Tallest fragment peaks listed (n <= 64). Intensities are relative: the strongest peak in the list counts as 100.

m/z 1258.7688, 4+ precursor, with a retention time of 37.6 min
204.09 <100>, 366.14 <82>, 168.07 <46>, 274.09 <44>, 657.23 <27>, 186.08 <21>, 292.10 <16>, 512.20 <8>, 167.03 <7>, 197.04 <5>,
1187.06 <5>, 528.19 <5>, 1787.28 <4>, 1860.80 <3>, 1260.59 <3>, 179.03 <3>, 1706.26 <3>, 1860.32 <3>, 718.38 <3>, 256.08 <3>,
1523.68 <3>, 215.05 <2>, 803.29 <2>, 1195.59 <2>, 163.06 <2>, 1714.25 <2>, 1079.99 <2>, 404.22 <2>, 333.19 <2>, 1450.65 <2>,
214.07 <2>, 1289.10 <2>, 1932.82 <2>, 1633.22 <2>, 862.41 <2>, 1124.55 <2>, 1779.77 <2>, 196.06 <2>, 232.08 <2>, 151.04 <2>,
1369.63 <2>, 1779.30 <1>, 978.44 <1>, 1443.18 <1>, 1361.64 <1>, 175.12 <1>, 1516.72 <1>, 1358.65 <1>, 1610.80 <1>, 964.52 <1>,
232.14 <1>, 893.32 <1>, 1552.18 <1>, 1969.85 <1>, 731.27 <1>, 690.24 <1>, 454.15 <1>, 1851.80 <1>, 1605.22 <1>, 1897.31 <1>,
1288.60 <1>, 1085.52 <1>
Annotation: y1 +R at 175.12, y2 +G at 232.14, y3 +T at 333.19, y4 +A at 404.22, y7 +SNL at 718.38, y9 +FV at 964.52, y10 +C[+57.0215] at 1124.55, y11 +A at 1195.59, y12 +Y at 1358.65, y14 +GT at 1516.72, y18++ at 978.44, oxonium HexNAc-2H2O at 168.07, oxonium HexNAc-H2O at 186.08, oxonium HexNAc at 204.09, oxonium NeuAc-H2O at 274.09, oxonium NeuAc at 292.10, oxonium HexHexNAc at 366.14, oxonium HexHexNAcFuc at 512.20, oxonium Hex2HexNAc at 528.19, oxonium HexHexNAcNeuAc at 657.23, Y0++ at 1085.52, Y1++ at 1187.06, Y2++ at 1288.60, Y2+Fuc++ at 1361.64, Y3++ at 1369.63, Y4++ at 1450.65, Y2++ M+1 at 1289.10
Top candidate: ITPNNNGTYAC[+57.0215]FVSNLATGR, glycosylated (about 2862 Da of glycan, composition uncertain) (confidence 90%)
Neutral mass: 5031.046 Da

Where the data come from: Digestion protease: trypsin. Fragmentation by HCD.